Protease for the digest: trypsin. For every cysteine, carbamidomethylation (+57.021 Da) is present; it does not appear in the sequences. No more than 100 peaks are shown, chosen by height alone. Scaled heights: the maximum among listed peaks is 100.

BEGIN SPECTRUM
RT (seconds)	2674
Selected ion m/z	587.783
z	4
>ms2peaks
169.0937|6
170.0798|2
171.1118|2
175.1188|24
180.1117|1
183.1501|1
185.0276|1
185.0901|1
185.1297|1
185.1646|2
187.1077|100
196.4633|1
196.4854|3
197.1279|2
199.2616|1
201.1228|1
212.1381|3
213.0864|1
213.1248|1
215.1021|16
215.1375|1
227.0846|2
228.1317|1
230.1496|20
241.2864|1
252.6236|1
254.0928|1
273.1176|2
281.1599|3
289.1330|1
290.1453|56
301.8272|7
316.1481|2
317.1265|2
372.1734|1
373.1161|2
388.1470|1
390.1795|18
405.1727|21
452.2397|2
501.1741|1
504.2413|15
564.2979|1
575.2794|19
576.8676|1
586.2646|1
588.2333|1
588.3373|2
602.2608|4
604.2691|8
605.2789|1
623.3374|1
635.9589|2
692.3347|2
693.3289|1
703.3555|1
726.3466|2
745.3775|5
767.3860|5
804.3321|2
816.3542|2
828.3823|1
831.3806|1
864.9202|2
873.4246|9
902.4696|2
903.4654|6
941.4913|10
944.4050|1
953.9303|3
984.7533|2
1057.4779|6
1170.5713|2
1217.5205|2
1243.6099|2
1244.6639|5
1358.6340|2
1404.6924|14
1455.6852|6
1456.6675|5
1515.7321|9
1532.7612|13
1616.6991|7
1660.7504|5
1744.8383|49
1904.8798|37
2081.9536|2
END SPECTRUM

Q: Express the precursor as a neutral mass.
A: 2347.103 Da, the result of (m/z minus 1.00728) times 4.

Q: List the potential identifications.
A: DVTKCPDQCFRPVGLAVDDR
Match confidence: 0.99
Next best: -

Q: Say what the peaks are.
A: 175.12 [y1] | 290.15 [y2] | 405.17 [y3] | 504.24 [y4] | 252.62 [y4++] | 575.28 [y5] | 745.38 [y7] | 941.49 [y9] | 1244.66 [y11] | 1404.69 [y12] | 1532.76 [y13] | 1744.84 [y15] | 1904.88 [y16] | 215.10 [b2] | 316.15 [b3] | 604.27 [b5] | 816.35 [b7] | 944.41 [b8] | 1660.75 [b14] | 273.12 [y2-NH3] | 388.15 [y3-NH3] | 1515.73 [y13-NH3] | 187.11 [a2] | 171.11 [GL internal] | 185.09 [PD-CO internal] | 185.13 [LA internal] | 197.13 [PV internal] | 201.12 [VT internal] | 212.14 [TK-H2O internal] | 213.09 [PD internal] | 230.15 [TK internal] | 289.13 [KC internal] | 373.12 [CPD internal] | 390.18 [TKC internal] | 501.17 [CPDQ internal]

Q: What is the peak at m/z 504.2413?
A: The identity of the m/z 504.2413 peak is y4: the last 4 residues (VDDR), charge 1+.